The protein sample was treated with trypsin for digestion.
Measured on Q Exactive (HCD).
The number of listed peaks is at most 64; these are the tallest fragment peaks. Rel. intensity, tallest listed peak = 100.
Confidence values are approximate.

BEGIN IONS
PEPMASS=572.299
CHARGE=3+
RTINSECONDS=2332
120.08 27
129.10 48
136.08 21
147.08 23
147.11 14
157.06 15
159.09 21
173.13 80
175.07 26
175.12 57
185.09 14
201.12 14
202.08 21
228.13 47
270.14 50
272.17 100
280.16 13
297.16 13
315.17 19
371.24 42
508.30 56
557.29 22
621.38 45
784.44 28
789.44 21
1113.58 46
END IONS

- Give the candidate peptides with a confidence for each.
  #1 SSLNSLGNSAYLHVPR | 0.99

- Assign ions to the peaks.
  y2 at 272.17, int SL-CO at 173.13, y1 at 175.12, y4 at 508.30, b3-H2O at 270.14, int LN at 228.13, y10 at 1113.58, y5 at 621.38, y3 at 371.24, y6 at 784.44, b2 at 175.07, a2 at 147.08, y10^2 at 557.29, int NS at 202.08, imm(Y) at 136.08, int SLN at 315.17, b2-H2O at 157.06, int SL at 201.12, int SLN-H2O at 297.16